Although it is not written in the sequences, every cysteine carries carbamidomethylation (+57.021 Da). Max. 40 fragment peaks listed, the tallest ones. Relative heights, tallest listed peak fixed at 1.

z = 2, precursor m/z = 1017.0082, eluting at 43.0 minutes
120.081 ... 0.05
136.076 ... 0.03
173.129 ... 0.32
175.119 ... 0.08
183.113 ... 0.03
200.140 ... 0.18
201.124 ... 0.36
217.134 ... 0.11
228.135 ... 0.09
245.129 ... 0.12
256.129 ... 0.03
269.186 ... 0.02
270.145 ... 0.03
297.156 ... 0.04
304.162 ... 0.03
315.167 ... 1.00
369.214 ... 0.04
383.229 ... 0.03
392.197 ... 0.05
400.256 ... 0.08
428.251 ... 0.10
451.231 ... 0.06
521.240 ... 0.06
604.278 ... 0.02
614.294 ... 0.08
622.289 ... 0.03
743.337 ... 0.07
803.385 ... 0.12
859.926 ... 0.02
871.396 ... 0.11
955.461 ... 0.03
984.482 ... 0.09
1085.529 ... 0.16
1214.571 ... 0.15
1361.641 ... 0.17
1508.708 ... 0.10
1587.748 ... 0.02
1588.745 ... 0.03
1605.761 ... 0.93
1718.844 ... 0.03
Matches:
- SINLPFFETLQEYFER - 0.99
PTMs: none | Chemical formula: C96H137N21O28 | Theoretical neutral mass: 2031.9942 Da | Intensity explained: 96% | From protein: Apolipoprotein B-100 (APOB, P04114) | Organism: Homo sapiens | Order taken from the database: S1-I2
Assigned peaks:
120.081,immonium F
136.076,immonium Y
173.129,a2
175.119,y1
183.113,b2-18
200.140,internal IN-28
201.124,b2
217.134,internal PF-28
228.135,internal IN
245.129,internal PF
297.156,b3-18
304.162,y2
315.167,b3
392.197,internal PFF
400.256,a4
428.251,b4
451.231,y3
521.240,internal PFFE
614.294,y4
622.289,internal PFFET
743.337,y5
803.385,y12^2+
859.926,y13^2+
871.396,y6
984.482,y7
1085.529,y8
1214.571,y9
1361.641,y10
1508.708,y11
1587.748,y12-18
1588.745,y12-17
1605.761,y12
1718.844,y13

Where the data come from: organism=Homo sapiens. Sample conditions: material: blood plasma. Ions fragmented via HCD.